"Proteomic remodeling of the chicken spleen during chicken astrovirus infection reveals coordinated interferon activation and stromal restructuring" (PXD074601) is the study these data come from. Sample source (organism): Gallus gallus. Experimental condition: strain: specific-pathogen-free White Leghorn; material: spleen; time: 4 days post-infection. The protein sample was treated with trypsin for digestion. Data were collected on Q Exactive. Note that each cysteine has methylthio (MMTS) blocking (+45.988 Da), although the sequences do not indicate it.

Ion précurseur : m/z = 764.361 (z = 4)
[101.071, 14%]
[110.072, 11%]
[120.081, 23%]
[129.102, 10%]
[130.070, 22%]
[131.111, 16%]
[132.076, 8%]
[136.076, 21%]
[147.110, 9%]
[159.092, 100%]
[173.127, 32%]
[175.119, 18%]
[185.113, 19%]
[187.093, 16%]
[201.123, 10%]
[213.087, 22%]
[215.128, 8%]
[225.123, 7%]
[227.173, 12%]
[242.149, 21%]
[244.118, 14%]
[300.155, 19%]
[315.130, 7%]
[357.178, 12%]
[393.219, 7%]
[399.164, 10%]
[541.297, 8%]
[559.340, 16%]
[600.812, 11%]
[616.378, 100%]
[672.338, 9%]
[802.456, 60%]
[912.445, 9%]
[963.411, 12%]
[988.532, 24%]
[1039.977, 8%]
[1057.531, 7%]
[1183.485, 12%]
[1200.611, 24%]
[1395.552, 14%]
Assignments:
ion	m/z
y1	175.119
y6	616.378
y7	802.456
y8	988.532
y10	1200.611
y10²⁺	600.812
b2	242.149
b3	357.178
b5	541.297
b6	672.338
y7-NH3²⁺	393.219
b2-NH3	225.123
int SL-CO	173.127
int SL	201.123
int PD	213.087
int DAL	300.155
int QDA	315.130
int PDW	399.164
Imm-Q	101.071
Imm-H	110.072
Imm-W	159.092
Top candidate: LQDALMPVVDHEQCTQPDWWGSLAIR - 0.90
PTMs: only the fixed ones; Cleavages seen: 9 of 25; Organism: Gallus gallus; Observed mass: 3053.415 Da; Order not fixed by the main ion series: L1-Q2, A4-L5, P7-Q16, P17-D18, G21-I25